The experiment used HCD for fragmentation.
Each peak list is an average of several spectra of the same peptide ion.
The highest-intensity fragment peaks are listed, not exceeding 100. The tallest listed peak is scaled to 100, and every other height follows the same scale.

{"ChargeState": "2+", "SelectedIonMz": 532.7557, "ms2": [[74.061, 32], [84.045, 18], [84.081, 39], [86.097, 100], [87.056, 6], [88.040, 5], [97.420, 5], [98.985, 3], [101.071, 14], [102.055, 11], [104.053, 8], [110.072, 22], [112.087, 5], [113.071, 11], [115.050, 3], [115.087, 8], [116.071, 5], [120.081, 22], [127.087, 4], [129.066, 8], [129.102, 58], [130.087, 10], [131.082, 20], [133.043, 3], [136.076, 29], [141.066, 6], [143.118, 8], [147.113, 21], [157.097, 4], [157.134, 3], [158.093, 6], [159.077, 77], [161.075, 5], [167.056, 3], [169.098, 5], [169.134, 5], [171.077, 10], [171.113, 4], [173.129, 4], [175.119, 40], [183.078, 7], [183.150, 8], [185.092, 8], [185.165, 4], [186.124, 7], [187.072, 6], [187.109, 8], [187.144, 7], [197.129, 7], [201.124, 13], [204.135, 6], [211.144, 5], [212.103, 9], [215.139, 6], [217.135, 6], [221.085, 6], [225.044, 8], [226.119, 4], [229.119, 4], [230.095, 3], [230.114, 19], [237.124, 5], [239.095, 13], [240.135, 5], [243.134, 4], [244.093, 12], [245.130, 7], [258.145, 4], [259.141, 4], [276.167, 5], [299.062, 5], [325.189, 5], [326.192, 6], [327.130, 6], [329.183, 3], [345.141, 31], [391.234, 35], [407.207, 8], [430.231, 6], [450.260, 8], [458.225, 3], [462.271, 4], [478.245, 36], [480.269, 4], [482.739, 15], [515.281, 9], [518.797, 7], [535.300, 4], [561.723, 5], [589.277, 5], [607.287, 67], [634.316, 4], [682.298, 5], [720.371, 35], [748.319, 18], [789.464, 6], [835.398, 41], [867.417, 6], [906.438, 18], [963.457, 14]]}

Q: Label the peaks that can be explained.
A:
y1 +R	175.119
y2 +T	276.167
y3 +M	407.207
y4 +A	478.245
y5 +E	607.287
y6 +I	720.371
y7 +D	835.398
y8 +A	906.438
y9 +G	963.457
b2 +TG	159.077
b3 +A	230.114
b4 +D	345.141
b5 +I	458.225
y1-NH3	158.093
y2-NH3	259.141
y5-H2O	589.277
b2-H2O	141.066
b3-H2O	212.103
b4-H2O	327.130
a1	74.061
a2	131.082
a5	430.231
internal GA-CO	101.071
internal GA	129.066
internal AD	187.072
internal DI-CO	201.124
internal IE-CO	215.139
internal DI	229.119
internal IE	243.134
internal GAD	244.093
immonium E-H2O	84.045
immonium L/I	86.097
immonium D	88.040
immonium E	102.055
immonium M	104.053
immonium R-NH3	112.087

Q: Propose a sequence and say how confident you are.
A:
#1 TGADIEAMTR | 0.99

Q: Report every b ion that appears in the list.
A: b2, b3, b4 and b5.

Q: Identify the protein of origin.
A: Large ribosomal subunit protein uL11 (rplK, P0A7J7), residues 118 to 127.

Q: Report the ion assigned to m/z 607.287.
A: At m/z 607.287: y5, corresponding to the last 5 residues (EAMTR), charge 1+.